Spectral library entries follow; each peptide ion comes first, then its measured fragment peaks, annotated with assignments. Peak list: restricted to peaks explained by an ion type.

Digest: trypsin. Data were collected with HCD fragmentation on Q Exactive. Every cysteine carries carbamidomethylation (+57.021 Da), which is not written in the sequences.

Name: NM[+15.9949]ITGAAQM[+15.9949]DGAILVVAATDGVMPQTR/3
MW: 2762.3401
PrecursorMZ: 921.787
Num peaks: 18
213.159 10 internal LV
262.085 39 b(2)
375.169 16 b(3)
476.217 13 b(4)
484.251 15 y(4)-NH3
501.277 100 y(4)
604.276 13 b(6)
632.318 31 y(5)
675.314 11 b(7)
788.407 37 y(7)
803.375 12 b(8)
903.435 15 y(8)
1004.482 22 y(9)
1075.519 23 y(10)
1146.554 21 y(11)
1193.491 23 b(12)
1245.621 16 y(12)
1306.576 11 b(13)
Confidence: 0.99

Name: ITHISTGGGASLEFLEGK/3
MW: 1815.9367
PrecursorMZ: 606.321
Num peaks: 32
129.102 38 y(1)-H2O
130.086 13 y(1)-NH3
147.113 21 y(1)
173.128 62 internal IS-CO
186.124 11 y(2)-H2O
201.123 36 internal IS
204.134 80 y(2)
215.139 22 b(2)
233.165 13 internal FL-CO
243.134 27 internal LE
251.150 12 internal HI
261.158 15 internal FL
277.118 23 internal EF
315.166 47 y(3)-H2O
330.166 13 internal SLE
333.177 52 y(3)
334.187 17 b(3)-H2O
352.198 68 b(3)
372.192 14 internal LEF-H2O
390.202 23 internal LEF
446.261 45 y(4)
465.282 30 b(4)
552.314 15 b(5)
593.329 77 y(5)
704.360 18 y(6)-H2O
722.371 100 y(6)
824.426 61 b(9)
835.454 36 y(7)
895.463 29 b(10)
922.487 43 y(8)
964.486 34 b(11)-H2O
982.495 23 b(11)
Confidence: 0.99

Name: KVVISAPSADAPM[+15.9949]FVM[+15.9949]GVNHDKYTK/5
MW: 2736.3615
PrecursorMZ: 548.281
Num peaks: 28
245.095 43 internal PM[+15.9949]
248.160 28 y(2)
274.103 34 internal SAD
327.239 22 b(3)
371.156 39 internal PSAD
411.223 19 y(3)
440.323 22 b(4)
442.193 100 internal PSADA
509.344 43 b(5)-H2O
527.355 36 b(5)
531.273 23 y(9)²⁺
539.318 25 y(4)
566.937 40 y(14)³⁺
570.397 23 a(6)
572.791 41 y(10)-CH4SO²⁺
580.382 17 b(6)-H2O
598.392 94 b(6)
604.790 70 y(10)²⁺
654.324 26 y(11)²⁺
695.859 22 y(12)-CH4SO²⁺
727.858 37 y(12)²⁺
791.402 16 y(6)
817.903 31 y(14)-CH4SO²⁺
849.901 26 y(14)²⁺
905.448 25 y(7)
1061.536 24 y(9)
1144.575 16 y(10)-CH4SO
1208.573 15 y(10)
Confidence: 0.99